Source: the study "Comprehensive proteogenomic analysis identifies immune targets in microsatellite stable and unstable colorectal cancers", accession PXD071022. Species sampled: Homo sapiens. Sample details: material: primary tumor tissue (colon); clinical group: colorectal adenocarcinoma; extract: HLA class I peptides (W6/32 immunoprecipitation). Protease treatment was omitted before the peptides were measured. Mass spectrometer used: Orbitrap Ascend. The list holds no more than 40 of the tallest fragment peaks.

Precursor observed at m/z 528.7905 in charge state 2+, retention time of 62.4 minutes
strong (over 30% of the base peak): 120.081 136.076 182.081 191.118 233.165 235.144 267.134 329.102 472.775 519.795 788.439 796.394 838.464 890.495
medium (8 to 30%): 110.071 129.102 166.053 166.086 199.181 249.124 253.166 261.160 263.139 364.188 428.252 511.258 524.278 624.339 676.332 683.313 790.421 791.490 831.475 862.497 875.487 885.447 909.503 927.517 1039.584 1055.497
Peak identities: 182.081: y1+ +Y, 624.339: y5+, 838.464: y7+ +TI, 909.503: y8+ +A, 875.487: b8+, 191.118: a2+, 120.081: F immonium, 136.076: Y immonium
Candidate: FATIKTVNY, firm
Precursor error: +1.2 ppm; Matched intensity: 29%; Bond coverage: 4 of 8; Protein match: Pecanex-like protein 3 (PCNX3, Q9H6A9); Residues: 71-79; Residues whose order the peaks leave open: T3-I4, K5-N8